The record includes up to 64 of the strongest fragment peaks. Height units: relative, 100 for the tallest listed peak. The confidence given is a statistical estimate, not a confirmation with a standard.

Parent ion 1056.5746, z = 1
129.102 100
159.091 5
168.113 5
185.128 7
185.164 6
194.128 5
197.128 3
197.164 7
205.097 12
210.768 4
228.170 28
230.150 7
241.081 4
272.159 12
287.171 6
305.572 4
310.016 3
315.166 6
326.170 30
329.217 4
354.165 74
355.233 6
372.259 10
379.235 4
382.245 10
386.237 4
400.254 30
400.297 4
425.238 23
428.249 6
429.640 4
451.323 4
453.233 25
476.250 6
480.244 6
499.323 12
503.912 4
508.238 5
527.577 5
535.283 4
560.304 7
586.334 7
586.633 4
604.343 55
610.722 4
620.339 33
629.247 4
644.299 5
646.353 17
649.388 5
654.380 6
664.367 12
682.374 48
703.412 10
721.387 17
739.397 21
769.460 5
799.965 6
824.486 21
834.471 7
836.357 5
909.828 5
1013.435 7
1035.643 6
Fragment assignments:
205.097: y1 +W
476.250: y4 +TGL
604.343: y5 +K
703.412: y6 +V
241.081: b2 +(-17.03)-QE
354.165: b3 +I
453.233: b4 +V
682.374: b6 +KT
739.397: b7 +G
586.334: y5-18
664.367: b6-18
721.387: b7-18
834.471: b8-18
326.170: a3
425.238: a4
654.380: a6
228.170: int(VK)
230.150: int(KT)
272.159: int(TGL)
287.171: int(KTG)
329.217: int(VKT)
386.237: int(VKTG)
400.254: int(KTGL)
159.091: imm W
Candidate: (-17.03)-QEIVKTGLW
Confidence: 0.99
Alternative assignments: none in contention
Calculated monoisotopic mass: 1055.5651 Da
Bonds covered: 7 of 8
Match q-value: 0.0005
From protein: Coatomer subunit beta' (COPB2, P35606)
Position in protein: 521-529
Measured neutral mass: 1055.567 Da

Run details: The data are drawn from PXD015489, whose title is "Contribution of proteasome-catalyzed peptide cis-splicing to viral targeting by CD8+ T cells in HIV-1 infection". Sample from Homo sapiens. Experimental condition: strain: C8166; material: T cell line cells; treatment: uninfected; extract: HLA class I-bound peptides (W6/32 immunoprecipitation). Enzyme: none (no digestion step). Acquisition instrument: Orbitrap Fusion Lumos.